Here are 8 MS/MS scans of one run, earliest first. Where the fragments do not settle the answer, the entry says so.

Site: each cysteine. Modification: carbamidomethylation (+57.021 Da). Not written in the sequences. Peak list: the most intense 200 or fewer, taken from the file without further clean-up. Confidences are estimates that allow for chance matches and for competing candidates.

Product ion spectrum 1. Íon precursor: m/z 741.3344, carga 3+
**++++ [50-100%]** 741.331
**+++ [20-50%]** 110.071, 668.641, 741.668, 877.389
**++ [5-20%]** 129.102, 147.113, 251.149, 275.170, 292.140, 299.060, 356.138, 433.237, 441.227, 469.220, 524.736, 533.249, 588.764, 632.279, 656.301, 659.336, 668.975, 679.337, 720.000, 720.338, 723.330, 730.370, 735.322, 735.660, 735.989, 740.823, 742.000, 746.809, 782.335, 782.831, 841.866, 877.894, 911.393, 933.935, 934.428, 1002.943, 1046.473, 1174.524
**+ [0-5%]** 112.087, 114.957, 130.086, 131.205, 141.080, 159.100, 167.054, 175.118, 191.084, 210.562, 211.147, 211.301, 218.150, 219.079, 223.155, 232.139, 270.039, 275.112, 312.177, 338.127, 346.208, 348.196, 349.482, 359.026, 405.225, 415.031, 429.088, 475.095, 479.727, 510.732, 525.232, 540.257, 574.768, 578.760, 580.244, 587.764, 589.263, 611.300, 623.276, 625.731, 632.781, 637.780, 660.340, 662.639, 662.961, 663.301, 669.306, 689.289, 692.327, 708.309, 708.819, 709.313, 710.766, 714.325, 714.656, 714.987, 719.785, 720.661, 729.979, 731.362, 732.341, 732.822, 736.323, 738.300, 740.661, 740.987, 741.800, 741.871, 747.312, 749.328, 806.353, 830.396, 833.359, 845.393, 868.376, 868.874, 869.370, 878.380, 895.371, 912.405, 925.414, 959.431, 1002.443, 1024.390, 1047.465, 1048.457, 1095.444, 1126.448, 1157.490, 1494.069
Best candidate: M[+15.9949]AHIAANGEHQSNDAPESAGAK [0.99]
Mass error: -0.2 ppm
Share of listed intensity explained: 76%
Observed mass: 2220.981 Da
Residues whose order the peaks leave open: M1-A2, G8-E9, P16-E17
Interpreted peaks:
147.113 → y1
218.150 → y2
275.170 → y3
346.208 → y4
433.237 → y5
659.336 → y7
730.370 → y8
845.393 → y9
959.431 → y10
1046.473 → y11
1174.524 → y12
587.764 → y12^2
656.301 → y13^2
749.328 → y15^2
806.353 → y16^2
841.866 → y17^2
877.389 → y18^2
933.935 → y19^2
1002.443 → y20^2
668.641 → y20^3
219.079 → b2
356.138 → b3
469.220 → b4
540.257 → b5
611.300 → b6
911.393 → b9
524.736 → b10^2
588.764 → b11^2
632.279 → b12^2
689.289 → b13^2
746.809 → b14^2
782.335 → b15^2
895.371 → b17^2
1002.943 → b20^2
129.102 → y1-H2O
130.086 → y1-NH3
1157.490 → y12-NH3
578.760 → y12-H2O^2
833.359 → y17-NH3^2
868.376 → y18-H2O^2
868.874 → y18-NH3^2
925.414 → y19-NH3^2
292.140 → b3-CH4SO
338.127 → b3-H2O
405.225 → b4-CH4SO
708.309 → b7-NH3
580.244 → b11-NH3^2
623.276 → b12-H2O^2
738.300 → b14-NH3^2
191.084 → a2
441.227 → a4
720.000 → parent-CH4SO^3
735.322 → parent-H2O^3
735.660 → parent-NH3^3
741.331 → parent^3
223.155 → int HI-CO
251.149 → int HI
110.071 → H immonium
589.263 → b11^2 isotope
632.781 → b12^2 isotope
660.340 → y7 isotope
668.975 → y20^3 isotope
669.306 → y20^3 2nd isotope
720.338 → parent-CH4SO^3 isotope
735.989 → parent-NH3^3 isotope
736.323 → parent-NH3^3 2nd isotope
741.668 → parent^3 isotope
742.000 → parent^3 2nd isotope
747.312 → b14^2 isotope
782.831 → b15^2 isotope
869.370 → y18-NH3^2 isotope
877.894 → y18^2 isotope

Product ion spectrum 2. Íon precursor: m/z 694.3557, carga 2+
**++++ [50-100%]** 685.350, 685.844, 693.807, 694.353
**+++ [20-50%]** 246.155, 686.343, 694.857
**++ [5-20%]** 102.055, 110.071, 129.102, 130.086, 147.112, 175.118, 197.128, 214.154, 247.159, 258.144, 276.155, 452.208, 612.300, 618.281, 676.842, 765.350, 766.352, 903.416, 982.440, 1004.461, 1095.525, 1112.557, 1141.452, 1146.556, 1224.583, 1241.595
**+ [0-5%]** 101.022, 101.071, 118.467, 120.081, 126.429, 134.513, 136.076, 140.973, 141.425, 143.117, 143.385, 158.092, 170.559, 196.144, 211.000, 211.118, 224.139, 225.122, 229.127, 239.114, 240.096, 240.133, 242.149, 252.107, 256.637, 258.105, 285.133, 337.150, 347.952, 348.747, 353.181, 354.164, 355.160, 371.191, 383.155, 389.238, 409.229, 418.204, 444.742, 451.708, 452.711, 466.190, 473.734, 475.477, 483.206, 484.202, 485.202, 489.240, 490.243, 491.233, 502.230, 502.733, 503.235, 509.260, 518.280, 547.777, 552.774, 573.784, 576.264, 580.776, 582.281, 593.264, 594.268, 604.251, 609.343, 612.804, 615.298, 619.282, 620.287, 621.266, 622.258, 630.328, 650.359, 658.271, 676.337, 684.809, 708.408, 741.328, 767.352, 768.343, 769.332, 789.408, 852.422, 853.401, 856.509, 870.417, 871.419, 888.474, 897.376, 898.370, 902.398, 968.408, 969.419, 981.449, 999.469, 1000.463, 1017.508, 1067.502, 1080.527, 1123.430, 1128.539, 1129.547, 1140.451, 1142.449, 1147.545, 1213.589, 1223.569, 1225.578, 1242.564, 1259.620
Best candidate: QLEEVRDELEK [0.99]
Mass error: -1.6 ppm
Share of listed intensity explained: 55%
Observed mass: 1386.697 Da
Residues whose order the peaks leave open: R6-D7
Interpreted peaks:
147.112 → y1
276.155 → y2
389.238 → y3
518.280 → y4
789.408 → y6
888.474 → y7
444.742 → y7^2
1017.508 → y8
509.260 → y8^2
1146.556 → y9
573.784 → y9^2
630.328 → y10^2
242.149 → b2
371.191 → b3
999.469 → b8
1112.557 → b9
1241.595 → b10
129.102 → y1-H2O
130.086 → y1-NH3
258.144 → y2-H2O
615.298 → y5-H2O
1128.539 → y9-H2O
224.139 → b2-H2O
225.122 → b2-NH3
353.181 → b3-H2O
354.164 → b3-NH3
483.206 → b4-NH3
582.281 → b5-NH3
852.422 → b7-H2O
853.401 → b7-NH3
982.440 → b8-NH3
491.233 → b8-H2O^2
1095.525 → b9-NH3
547.777 → b9-H2O^2
612.300 → b10-H2O^2
101.071 → a1
214.154 → a2
685.350 → parent-H2O^2
685.844 → parent-NH3^2
694.353 → parent^2
102.055 → E immonium
612.804 → b10-H2O^2 isotope
686.343 → parent-NH3^2 isotope
694.857 → parent^2 isotope
1129.547 → y9-H2O isotope

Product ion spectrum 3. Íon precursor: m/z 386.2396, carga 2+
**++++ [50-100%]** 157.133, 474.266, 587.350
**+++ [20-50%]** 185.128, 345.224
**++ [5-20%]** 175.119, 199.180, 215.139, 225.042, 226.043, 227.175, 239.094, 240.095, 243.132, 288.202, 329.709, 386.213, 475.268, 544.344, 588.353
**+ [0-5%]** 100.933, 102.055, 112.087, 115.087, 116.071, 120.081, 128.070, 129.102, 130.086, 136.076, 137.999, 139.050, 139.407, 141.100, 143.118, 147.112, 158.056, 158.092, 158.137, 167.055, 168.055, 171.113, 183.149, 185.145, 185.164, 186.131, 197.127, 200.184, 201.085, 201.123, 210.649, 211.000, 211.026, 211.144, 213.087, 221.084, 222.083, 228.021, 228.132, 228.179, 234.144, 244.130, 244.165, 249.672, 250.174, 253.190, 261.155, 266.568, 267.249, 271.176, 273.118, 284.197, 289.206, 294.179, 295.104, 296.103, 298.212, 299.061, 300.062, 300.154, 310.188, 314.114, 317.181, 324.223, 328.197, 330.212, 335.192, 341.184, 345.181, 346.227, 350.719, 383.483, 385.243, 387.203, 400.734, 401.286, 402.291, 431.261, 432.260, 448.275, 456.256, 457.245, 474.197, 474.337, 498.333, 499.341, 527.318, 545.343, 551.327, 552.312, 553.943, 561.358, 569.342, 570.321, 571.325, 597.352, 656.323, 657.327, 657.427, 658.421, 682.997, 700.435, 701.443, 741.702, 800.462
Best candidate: ALLEGIR [0.65] or ALLEGLR [0.35]
Observed mass: 770.465 Da
Interpreted peaks, assuming the first:
175.119 → y1
288.202 → y2
345.224 → y3
474.266 → y4
587.350 → y5
294.179 → y5^2
700.435 → y6
350.719 → y6^2
185.128 → b2
298.212 → b3
158.092 → y1-NH3
271.176 → y2-NH3
328.197 → y3-NH3
456.256 → y4-H2O
569.342 → y5-H2O
570.321 → y5-NH3
157.133 → a2
143.118 → int GI-CO
171.113 → int GI
199.180 → int LL-CO
215.139 → int LE-CO
227.175 → int LL
243.132 → int LE
300.154 → int LEG
102.055 → E immonium
112.087 → R-NH3 immonium
158.137 → a2 isotope
186.131 → b2 isotope
200.184 → int LL-CO isotope
228.179 → int LL isotope
289.206 → y2 isotope
346.227 → y3 isotope
475.268 → y4 isotope
571.325 → y5-NH3 isotope
588.353 → y5 isotope
701.443 → y6 isotope

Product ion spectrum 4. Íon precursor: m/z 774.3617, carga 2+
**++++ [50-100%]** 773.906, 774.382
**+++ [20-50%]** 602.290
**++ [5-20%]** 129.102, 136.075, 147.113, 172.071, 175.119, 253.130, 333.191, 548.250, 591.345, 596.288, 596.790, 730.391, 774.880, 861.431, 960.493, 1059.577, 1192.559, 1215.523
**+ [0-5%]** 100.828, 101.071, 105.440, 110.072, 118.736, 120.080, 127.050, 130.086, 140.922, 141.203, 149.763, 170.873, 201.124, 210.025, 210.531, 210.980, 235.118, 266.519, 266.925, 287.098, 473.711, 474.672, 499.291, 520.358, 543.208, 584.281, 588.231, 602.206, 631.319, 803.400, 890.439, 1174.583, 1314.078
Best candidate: GNDSDVVMKPGDWK [0.99]
Mass error: +0.2 ppm
Share of listed intensity explained: 32%
Observed mass: 1546.709 Da
Residues whose order the peaks leave open: G1-N2, P10-D12
Interpreted peaks:
147.113 → y1
333.191 → y2
602.290 → y5
730.391 → y6
861.431 → y7
960.493 → y8
1059.577 → y9
1174.583 → y10
631.319 → y11^2
172.071 → b2
287.098 → b3
588.231 → b6
473.711 → b9^2
1215.523 → b12
129.102 → y1-H2O
130.086 → y1-NH3
584.281 → y5-H2O

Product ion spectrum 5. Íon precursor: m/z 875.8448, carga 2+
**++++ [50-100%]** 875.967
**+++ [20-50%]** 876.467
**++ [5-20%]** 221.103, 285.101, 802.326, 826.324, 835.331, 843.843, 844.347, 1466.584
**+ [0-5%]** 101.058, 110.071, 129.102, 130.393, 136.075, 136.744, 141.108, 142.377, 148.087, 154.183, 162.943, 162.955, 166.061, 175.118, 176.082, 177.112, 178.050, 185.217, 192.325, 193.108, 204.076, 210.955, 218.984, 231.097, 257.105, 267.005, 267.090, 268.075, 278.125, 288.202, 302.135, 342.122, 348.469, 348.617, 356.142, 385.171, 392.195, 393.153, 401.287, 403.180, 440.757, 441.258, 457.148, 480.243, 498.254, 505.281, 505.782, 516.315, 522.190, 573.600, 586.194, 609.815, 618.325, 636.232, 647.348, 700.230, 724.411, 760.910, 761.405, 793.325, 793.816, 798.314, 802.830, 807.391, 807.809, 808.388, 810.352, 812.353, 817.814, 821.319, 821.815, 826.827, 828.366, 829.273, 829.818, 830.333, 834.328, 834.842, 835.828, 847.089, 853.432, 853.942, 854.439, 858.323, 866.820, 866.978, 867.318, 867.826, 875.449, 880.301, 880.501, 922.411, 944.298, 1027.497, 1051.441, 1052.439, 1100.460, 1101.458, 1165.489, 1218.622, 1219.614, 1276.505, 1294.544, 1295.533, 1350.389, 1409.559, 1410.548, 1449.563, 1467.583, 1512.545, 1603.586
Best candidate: M[+15.9949]HGDENEDCMDLLR [0.99]
Mass error: -0.3 ppm
Share of listed intensity explained: 33%
Observed mass: 1749.675 Da
Residues whose order the peaks leave open: none
Interpreted peaks:
175.118 → y1
288.202 → y2
401.287 → y3
516.315 → y4
647.348 → y5
807.391 → y6
922.411 → y7
1051.441 → y8
1165.489 → y9
1294.544 → y10
1409.559 → y11
1466.584 → y12
802.326 → y13^2
285.101 → b2
342.122 → b3
457.148 → b4
586.194 → b5
700.230 → b6
829.273 → b7
944.298 → b8
1350.389 → b11
1276.505 → y10-H2O
1449.563 → y12-NH3
793.325 → y13-H2O^2
793.816 → y13-NH3^2
221.103 → b2-CH4SO
267.090 → b2-H2O
278.125 → b3-CH4SO
393.153 → b4-CH4SO
522.190 → b5-CH4SO
636.232 → b6-CH4SO
880.301 → b8-CH4SO
257.105 → a2
843.843 → parent-CH4SO^2
866.820 → parent-H2O^2
867.318 → parent-NH3^2
110.071 → H immonium
802.830 → y13^2 isotope
808.388 → y6 isotope
844.347 → parent-CH4SO^2 isotope
867.826 → parent-NH3^2 isotope
1052.439 → y8 isotope
1467.583 → y12 isotope

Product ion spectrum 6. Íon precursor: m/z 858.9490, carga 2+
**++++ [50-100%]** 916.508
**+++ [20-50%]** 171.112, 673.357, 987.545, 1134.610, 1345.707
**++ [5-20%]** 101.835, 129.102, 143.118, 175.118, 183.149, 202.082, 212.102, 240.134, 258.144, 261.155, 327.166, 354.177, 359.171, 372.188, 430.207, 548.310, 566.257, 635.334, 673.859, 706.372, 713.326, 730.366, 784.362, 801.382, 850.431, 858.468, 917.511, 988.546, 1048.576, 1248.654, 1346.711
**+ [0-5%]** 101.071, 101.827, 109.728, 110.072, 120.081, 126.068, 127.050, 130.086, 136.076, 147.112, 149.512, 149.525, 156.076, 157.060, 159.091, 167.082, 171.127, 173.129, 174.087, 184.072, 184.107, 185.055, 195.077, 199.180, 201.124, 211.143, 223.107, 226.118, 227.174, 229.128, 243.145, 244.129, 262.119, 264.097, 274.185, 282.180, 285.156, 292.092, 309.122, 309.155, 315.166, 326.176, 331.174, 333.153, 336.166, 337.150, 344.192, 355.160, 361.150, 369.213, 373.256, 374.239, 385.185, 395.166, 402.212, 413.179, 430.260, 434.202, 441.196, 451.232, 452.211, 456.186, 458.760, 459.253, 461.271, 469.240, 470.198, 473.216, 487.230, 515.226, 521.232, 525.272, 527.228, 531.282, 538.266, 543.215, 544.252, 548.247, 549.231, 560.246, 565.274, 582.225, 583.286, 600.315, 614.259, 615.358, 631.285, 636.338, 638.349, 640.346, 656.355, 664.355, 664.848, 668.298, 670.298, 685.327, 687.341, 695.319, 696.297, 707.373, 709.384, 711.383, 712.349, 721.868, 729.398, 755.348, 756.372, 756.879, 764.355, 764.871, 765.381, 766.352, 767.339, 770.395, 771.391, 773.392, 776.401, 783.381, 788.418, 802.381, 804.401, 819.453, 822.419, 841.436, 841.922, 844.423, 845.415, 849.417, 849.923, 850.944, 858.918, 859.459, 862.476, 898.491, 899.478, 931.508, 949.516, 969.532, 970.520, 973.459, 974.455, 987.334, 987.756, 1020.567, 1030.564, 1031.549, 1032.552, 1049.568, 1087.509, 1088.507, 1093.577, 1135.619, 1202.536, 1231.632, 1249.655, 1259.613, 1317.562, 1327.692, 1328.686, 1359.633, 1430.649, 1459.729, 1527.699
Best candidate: GLSNPNFAPLASSSLNK [0.99]
Mass error: -0.5 ppm
Share of listed intensity explained: 70%
Observed mass: 1715.883 Da
Residues whose order the peaks leave open: G1-L2
Interpreted peaks:
147.112 → y1
261.155 → y2
374.239 → y3
461.271 → y4
635.334 → y6
706.372 → y7
819.453 → y8
916.508 → y9
458.760 → y9^2
987.545 → y10
1134.610 → y11
1248.654 → y12
1345.707 → y13
673.357 → y13^2
171.112 → b2
258.144 → b3
372.188 → b4
469.240 → b5
583.286 → b6
801.382 → b8
129.102 → y1-H2O
130.086 → y1-NH3
243.145 → y2-H2O
244.129 → y2-NH3
898.491 → y9-H2O
899.478 → y9-NH3
969.532 → y10-H2O
970.520 → y10-NH3
1231.632 → y12-NH3
1327.692 → y13-H2O
1328.686 → y13-NH3
664.355 → y13-H2O^2
664.848 → y13-NH3^2
721.868 → y14-NH3^2
765.381 → y15-NH3^2
240.134 → b3-H2O
354.177 → b4-H2O
355.160 → b4-NH3
451.232 → b5-H2O
452.211 → b5-NH3
565.274 → b6-H2O
566.257 → b6-NH3
713.326 → b7-NH3
783.381 → b8-H2O
784.362 → b8-NH3
143.118 → a2
344.192 → a4
773.392 → a8
850.431 → parent-NH3^2
173.129 → int LS-CO
174.087 → int SN-CO
183.149 → int PL-CO
184.072 → int SN-H2O
184.107 → int NP-CO
201.124 → int LS
202.082 → int SN
211.143 → int PL
212.102 → int NP
262.119 → int NF
282.180 → int APL
315.166 → int LSN
333.153 → int NFA
359.171 → int PNF
369.213 → int PLAS
413.179 → int SNPN
430.207 → int PNFA
473.216 → int NPNF
640.346 → int PNFAPL
120.081 → F immonium
636.338 → y6 isotope
673.859 → y13^2 isotope
707.373 → y7 isotope
802.381 → b8 isotope
917.511 → y9 isotope
988.546 → y10 isotope
1135.619 → y11 isotope
1249.655 → y12 isotope
1346.711 → y13 isotope

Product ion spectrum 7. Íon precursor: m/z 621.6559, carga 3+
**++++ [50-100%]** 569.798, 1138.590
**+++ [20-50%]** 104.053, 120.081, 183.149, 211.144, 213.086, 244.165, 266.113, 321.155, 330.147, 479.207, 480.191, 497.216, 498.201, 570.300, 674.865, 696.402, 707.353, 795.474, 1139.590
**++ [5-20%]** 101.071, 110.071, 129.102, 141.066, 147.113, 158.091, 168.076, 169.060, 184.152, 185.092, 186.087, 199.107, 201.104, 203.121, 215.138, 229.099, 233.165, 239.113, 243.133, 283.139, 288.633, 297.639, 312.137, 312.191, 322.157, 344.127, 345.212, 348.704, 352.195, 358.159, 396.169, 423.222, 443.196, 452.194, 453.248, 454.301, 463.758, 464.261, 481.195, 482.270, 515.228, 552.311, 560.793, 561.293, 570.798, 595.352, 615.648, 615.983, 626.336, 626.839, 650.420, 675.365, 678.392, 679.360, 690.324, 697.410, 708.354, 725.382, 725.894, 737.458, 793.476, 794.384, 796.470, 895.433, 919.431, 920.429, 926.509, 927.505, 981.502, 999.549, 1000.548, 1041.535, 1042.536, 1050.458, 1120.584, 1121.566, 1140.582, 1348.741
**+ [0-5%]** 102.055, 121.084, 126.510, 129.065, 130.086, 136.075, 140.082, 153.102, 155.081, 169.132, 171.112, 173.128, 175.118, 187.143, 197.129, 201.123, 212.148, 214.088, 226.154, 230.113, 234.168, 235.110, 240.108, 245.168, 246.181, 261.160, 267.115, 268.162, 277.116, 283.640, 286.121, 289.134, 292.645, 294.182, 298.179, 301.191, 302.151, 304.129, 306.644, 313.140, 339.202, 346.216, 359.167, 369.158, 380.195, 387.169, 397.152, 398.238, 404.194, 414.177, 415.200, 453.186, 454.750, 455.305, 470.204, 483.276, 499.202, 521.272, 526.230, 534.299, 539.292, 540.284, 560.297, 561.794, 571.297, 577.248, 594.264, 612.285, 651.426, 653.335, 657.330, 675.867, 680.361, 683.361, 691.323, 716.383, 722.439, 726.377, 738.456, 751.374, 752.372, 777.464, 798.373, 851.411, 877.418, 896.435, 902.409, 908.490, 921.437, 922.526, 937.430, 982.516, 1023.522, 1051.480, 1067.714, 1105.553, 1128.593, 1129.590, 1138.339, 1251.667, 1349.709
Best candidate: QGPMTPLPDMVTIHTPK [0.99]
Mass error: +1.5 ppm
Share of listed intensity explained: 69%
Observed mass: 1861.946 Da
Residues whose order the peaks leave open: Q1-G2
Interpreted peaks:
147.113 → y1
244.165 → y2
345.212 → y3
482.270 → y4
595.352 → y5
298.179 → y5^2
696.402 → y6
348.704 → y6^2
795.474 → y7
398.238 → y7^2
926.509 → y8
463.758 → y8^2
1041.535 → y9
521.272 → y9^2
1138.590 → y10
569.798 → y10^2
1251.667 → y11
626.336 → y11^2
674.865 → y12^2
186.087 → b2
283.139 → b3
414.177 → b4
515.228 → b5
612.285 → b6
129.102 → y1-H2O
130.086 → y1-NH3
226.154 → y2-H2O
464.261 → y4-H2O
678.392 → y6-H2O
777.464 → y7-H2O
454.750 → y8-H2O^2
1023.522 → y9-H2O
1120.584 → y10-H2O
1121.566 → y10-NH3
560.793 → y10-H2O^2
716.383 → y13-H2O^2
168.076 → b2-H2O
169.060 → b2-NH3
266.113 → b3-NH3
396.169 → b4-H2O
397.152 → b4-NH3
497.216 → b5-H2O
498.201 → b5-NH3
594.264 → b6-H2O
707.353 → b7-H2O
919.431 → b9-H2O
101.071 → a1
158.091 → a2
615.648 → parent-H2O^3
155.081 → int GP
171.112 → int TP-CO
173.128 → int VT-CO
183.149 → int PL-CO
185.092 → int PD-CO
187.143 → int TI-CO
197.129 → int TI-H2O
199.107 → int TP
201.104 → int PM-CO
201.123 → int VT
211.144 → int PL
213.086 → int PD
215.138 → int TI
229.099 → int PM
239.113 → int HT
286.121 → int GPM
294.182 → int TPL-H2O
312.137 → int PMT-H2O
312.191 → int TPL
330.147 → int PMT
344.127 → int PDM
352.195 → int TIH
387.169 → int GPMT
423.222 → int PLPD
443.196 → int PDMV
540.284 → int PMTPL
653.335 → int PLPDMV
104.053 → M immonium
110.071 → H immonium
184.152 → int PL-CO isotope
212.148 → int PL isotope
214.088 → int PD isotope
245.168 → y2 isotope
267.115 → b3-NH3 isotope
313.140 → int PMT-H2O isotope
346.216 → y3 isotope
483.276 → y4 isotope
499.202 → b5-NH3 isotope
561.293 → y10-H2O^2 isotope
561.794 → y10-H2O^2 2nd isotope
570.300 → y10^2 isotope
570.798 → y10^2 2nd isotope
571.297 → y10^2 3rd isotope
615.983 → parent-H2O^3 isotope
626.839 → y11^2 isotope
675.365 → y12^2 isotope
675.867 → y12^2 2nd isotope
697.410 → y6 isotope
708.354 → b7-H2O isotope
796.470 → y7 isotope
920.429 → b9-H2O isotope
921.437 → b9-H2O 2nd isotope
927.505 → y8 isotope
1042.536 → y9 isotope
1139.590 → y10 isotope

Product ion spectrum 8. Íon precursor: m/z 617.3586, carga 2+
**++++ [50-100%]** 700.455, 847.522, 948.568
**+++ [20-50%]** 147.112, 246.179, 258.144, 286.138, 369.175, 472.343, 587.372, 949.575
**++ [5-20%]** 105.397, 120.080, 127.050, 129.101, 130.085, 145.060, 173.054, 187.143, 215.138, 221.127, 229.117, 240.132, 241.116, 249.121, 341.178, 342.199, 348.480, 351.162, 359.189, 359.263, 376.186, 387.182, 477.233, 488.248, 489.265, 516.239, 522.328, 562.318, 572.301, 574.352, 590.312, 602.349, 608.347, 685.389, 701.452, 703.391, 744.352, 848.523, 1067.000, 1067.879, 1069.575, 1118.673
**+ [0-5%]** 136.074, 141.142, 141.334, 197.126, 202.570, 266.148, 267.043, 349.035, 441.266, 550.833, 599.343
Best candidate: DGLTFLDLIVK [0.99]
Mass error: +0.8 ppm
Share of listed intensity explained: 82%
Observed mass: 1232.703 Da
Residues whose order the peaks leave open: none
Interpreted peaks:
147.112 → y1
246.179 → y2
359.263 → y3
472.343 → y4
587.372 → y5
700.455 → y6
847.522 → y7
948.568 → y8
1118.673 → y10
173.054 → b2
286.138 → b3
387.182 → b4
129.101 → y1-H2O
130.085 → y1-NH3
522.328 → y9-H2O^2
550.833 → y10-H2O^2
369.175 → b4-H2O
516.239 → b5-H2O
744.352 → b7-H2O
1069.575 → b10-H2O
145.060 → a2
258.144 → a3
359.189 → a4
608.347 → parent-H2O^2
187.143 → int LT-CO
197.126 → int LT-H2O
215.138 → int LT
221.127 → int TF-CO
229.117 → int LD
249.121 → int TF
342.199 → int LDL
376.186 → int FLD
441.266 → int DLIV
477.233 → int TFLD
489.265 → int FLDL
120.080 → F immonium
701.452 → y6 isotope
848.523 → y7 isotope
949.575 → y8 isotope

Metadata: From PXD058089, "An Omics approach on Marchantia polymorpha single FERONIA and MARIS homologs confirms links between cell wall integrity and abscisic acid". Sample species: Marchantia polymorpha. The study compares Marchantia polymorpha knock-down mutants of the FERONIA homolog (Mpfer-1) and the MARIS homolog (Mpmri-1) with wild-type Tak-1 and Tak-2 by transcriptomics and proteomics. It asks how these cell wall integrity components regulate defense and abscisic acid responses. The enzyme used for digestion was trypsin. Precursors were fragmented using HCD; instrument: Q Exactive Plus.